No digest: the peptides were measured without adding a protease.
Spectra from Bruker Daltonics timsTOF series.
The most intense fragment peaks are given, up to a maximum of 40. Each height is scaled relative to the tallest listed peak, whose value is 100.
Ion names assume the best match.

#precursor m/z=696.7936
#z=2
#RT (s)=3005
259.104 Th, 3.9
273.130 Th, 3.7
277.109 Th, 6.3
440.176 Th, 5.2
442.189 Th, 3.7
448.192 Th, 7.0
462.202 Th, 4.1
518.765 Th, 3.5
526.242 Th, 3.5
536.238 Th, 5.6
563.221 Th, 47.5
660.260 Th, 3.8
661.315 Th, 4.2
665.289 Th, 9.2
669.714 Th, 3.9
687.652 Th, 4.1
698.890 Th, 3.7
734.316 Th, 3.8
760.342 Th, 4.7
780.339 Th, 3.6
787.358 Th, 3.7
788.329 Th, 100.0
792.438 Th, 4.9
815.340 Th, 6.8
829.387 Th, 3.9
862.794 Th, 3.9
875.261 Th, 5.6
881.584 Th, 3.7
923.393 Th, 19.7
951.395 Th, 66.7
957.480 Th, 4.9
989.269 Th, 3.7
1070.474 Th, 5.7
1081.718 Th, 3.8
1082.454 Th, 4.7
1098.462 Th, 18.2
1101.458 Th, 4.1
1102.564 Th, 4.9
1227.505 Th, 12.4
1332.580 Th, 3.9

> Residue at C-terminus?
Phenylalanine, symbol F.

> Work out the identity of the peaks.
273.130 a(2); 277.109 y(2)-H2O; 440.176 int. YFE; 442.189 y(3); 448.192 b(3); 536.238 int. PQYF; 563.221 b(4); 660.260 b(5); 665.289 int. PQYFE; 760.342 a(6); 788.329 b(6); 923.393 a(7); 951.395 b(7); 1070.474 a(8); 1098.462 b(8); 1227.505 b(9)

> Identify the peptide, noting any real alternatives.
HYFDPQYFEF
Chance of being right: 99%

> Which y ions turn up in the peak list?
y3.